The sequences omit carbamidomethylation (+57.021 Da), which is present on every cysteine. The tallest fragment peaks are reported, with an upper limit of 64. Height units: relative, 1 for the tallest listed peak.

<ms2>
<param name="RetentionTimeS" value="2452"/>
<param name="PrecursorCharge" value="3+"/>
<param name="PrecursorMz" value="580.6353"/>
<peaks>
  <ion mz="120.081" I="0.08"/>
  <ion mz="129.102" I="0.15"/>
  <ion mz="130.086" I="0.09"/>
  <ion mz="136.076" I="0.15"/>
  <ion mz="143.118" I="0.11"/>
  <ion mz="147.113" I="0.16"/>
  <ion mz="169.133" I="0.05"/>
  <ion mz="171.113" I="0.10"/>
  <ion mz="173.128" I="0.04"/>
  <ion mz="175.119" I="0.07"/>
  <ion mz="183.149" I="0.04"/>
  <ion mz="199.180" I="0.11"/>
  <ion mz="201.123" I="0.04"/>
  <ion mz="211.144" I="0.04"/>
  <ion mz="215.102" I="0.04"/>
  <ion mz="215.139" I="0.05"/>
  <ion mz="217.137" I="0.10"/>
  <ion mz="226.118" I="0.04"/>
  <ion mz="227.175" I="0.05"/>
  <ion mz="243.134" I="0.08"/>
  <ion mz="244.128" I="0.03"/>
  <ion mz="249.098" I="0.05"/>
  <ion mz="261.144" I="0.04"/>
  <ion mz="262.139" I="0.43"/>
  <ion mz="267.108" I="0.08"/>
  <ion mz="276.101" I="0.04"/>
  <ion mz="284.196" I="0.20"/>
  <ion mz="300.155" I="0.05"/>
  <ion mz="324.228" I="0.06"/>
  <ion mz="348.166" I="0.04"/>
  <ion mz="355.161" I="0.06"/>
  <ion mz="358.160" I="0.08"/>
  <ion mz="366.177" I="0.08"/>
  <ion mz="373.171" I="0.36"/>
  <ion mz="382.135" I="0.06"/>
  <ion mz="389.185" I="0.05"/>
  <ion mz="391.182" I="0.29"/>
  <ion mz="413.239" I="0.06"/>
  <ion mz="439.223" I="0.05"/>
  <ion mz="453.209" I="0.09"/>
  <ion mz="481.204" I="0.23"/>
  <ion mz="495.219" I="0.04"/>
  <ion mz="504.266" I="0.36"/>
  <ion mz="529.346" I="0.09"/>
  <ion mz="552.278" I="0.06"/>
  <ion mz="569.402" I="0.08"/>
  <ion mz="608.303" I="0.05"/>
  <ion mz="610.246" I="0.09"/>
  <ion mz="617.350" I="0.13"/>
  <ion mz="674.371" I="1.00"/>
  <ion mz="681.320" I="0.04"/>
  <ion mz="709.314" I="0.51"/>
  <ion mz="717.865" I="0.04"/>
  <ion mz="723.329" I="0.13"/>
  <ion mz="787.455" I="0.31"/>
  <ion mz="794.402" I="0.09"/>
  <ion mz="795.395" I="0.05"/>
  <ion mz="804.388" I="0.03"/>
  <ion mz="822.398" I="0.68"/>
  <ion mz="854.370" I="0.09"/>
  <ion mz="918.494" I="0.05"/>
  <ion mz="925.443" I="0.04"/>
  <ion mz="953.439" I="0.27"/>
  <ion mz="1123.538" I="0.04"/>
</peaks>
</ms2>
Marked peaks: 129.102 y1-H2O; 130.086 y1-NH3; 143.118 internal-IG-CO; 147.113 y1; 171.113 internal-IG; 199.180 internal-LI-CO; 215.102 b2; 215.139 internal-EL-CO; 227.175 internal-LI; 243.134 internal-EL; 244.128 y2-H2O; 249.098 internal-EH-H2O; 262.139 y2; 267.108 internal-EH; 284.196 internal-IGL; 348.166 internal-EHV-H2O; 355.161 b6++; 358.160 internal-IED; 366.177 internal-EHV; 373.171 y3-H2O; 382.135 internal-DEH; 391.182 y3; 413.239 internal-GLIE; 453.209 a4; 481.204 b4; 495.219 internal-EHVE; 504.266 y4; 617.350 y5; 674.371 y6; 681.320 a6; 709.314 b6; 787.455 y7; 794.402 a7; 804.388 b7-H2O; 822.398 b7; 918.494 y8; 925.443 a8; 953.439 b8; 1123.538 b10
Suggested sequence: VDEHVELMIGLIEDK [99%]
PTMs: none
Theoretical neutral mass: 1738.8811 Da
Matched intensity: 81%
Backbone bonds with an ion: 11 of 14
Order not shown by the fragments: V1-D2, E3-H4, V5-E6

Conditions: Conditions of this sample: organism: SEM1b microbial consortium (Ruminiclostridium thermocellum, Coprothermobacter proteolyticus, Methanothermobacter thermautotrophicus and others); material: cells from culture; medium: spruce cellulose medium; time: 13 h. Proteins were subjected to digestion with trypsin. The peptide ions were fragmented by HCD; the mass spectrometer was Q Exactive.